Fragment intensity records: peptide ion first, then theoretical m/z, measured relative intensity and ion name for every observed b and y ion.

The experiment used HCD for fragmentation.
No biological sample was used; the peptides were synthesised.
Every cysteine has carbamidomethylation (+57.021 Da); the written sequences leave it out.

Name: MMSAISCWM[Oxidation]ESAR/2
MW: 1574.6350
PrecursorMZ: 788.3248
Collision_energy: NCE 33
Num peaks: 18
175.119 199 y1
246.156 53 y2
263.088 432 b2
333.188 162 y3
350.120 282 b3
421.157 168 b4
462.231 127 y4
478.192 42 y7++
521.708 42 y8++
534.241 33 b5
578.250 29 y9++
609.266 127 y5
795.345 204 y6
955.376 248 y7
1042.408 999 y8
1155.492 254 y9
1226.529 102 y10
1313.561 249 y11

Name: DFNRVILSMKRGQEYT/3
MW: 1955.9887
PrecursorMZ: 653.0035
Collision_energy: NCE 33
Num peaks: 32
120.066 466 y1
263.103 49 b2
267.127 84 b4++
283.129 221 y2
316.661 118 b5++
373.203 95 b6++
377.146 9 b3
412.171 10 y3
429.745 44 b7++
441.227 16 y7++
473.261 52 b8++
506.748 16 y8++
533.247 226 b4
606.806 40 y10++
632.315 655 b5
663.348 19 y11++
680.880 68 b11++
709.390 47 b12++
745.399 577 b6
753.353 75 y6
773.420 188 b13++
790.932 11 y13++
837.941 999 b14++
847.954 82 y14++
858.483 173 b7
881.448 116 y7
919.473 262 b15++
945.515 119 b8
1012.488 60 y8
1076.556 48 b9
1099.520 137 y9
1212.604 44 y10

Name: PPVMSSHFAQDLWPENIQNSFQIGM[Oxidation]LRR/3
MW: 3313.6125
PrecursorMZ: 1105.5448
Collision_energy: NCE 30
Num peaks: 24
175.119 634 y1
195.113 196 b2
294.181 809 b3
425.222 675 b4
512.254 513 b5
599.271 713 b11++
648.361 146 y5
655.814 370 b12++
736.345 472 b7
748.853 167 b13++
796.920 312 y13++
883.413 442 b8
909.968 476 y15++
954.450 246 b9
1059.549 999 y17++
1082.509 368 b10
1096.515 275 b19++
1197.536 837 b11
1216.611 290 y20++
1290.145 240 y21++
1310.620 219 b12
1358.674 324 y22++
1496.699 343 b13
1511.227 243 y25++

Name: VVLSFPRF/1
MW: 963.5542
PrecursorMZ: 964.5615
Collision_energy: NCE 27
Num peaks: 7
199.144 342 b2
312.228 251 b3
399.260 440 b4
419.240 999 y3
566.309 410 y4
766.425 165 y6
799.482 873 b7